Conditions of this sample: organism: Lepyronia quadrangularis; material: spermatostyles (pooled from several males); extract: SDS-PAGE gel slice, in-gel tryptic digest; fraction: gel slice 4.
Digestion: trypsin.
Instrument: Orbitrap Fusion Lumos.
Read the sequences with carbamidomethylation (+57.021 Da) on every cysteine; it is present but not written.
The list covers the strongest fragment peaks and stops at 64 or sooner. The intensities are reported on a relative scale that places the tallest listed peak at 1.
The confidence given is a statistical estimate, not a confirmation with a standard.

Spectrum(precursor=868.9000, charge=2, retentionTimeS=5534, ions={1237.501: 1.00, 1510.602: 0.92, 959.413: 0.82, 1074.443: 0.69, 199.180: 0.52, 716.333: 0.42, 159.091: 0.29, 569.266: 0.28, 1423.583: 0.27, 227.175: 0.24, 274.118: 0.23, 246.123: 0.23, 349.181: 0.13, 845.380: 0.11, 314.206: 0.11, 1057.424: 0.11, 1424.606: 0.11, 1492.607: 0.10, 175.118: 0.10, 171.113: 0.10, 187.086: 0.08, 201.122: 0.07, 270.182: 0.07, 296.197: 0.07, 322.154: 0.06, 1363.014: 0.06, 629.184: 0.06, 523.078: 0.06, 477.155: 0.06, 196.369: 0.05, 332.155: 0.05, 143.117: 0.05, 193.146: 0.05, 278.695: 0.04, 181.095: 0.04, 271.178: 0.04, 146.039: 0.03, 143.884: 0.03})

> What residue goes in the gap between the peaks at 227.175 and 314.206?
Spacing 87.031 -> serine (S), residue mass 87.032.

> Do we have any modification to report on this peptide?
No modifications to list.

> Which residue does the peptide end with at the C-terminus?
R (arginine).

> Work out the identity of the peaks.
175.12 [y(1) +R]; 349.18 [y(3) +SS]; 569.27 [y(5) +GY]; 716.33 [y(6) +F]; 845.38 [y(7) +E]; 959.41 [y(8) +N]; 1074.44 [y(9) +D]; 1237.50 [y(10) +Y]; 1423.58 [y(11) +W]; 1510.60 [y(12) +S]; 227.18 [b(2) +LI]; 314.21 [b(3) +S]; 332.16 [y(3)-NH3]; 1057.42 [y(9)-NH3]; 1492.61 [y(12)-H2O]; 296.20 [b(3)-H2O]; 199.18 [a(2)]; 201.12 [int. IS]; 246.12 [int. SW-CO]; 274.12 [int. SW]; 159.09 [immonium W]

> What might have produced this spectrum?
LISWYDNEFGYSSR (99%)

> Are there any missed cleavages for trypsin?
Missed sites: 0.

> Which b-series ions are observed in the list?
b2 and b3.

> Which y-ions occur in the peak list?
y1, y3, y5, y6, y7, y8, y9, y10, y11 and y12.

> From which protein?
Glyceraldehyde-3-phosphate dehydrogenase (g.26756, A0A1B6H4I5, Cuerna arida), residues 292 to 305.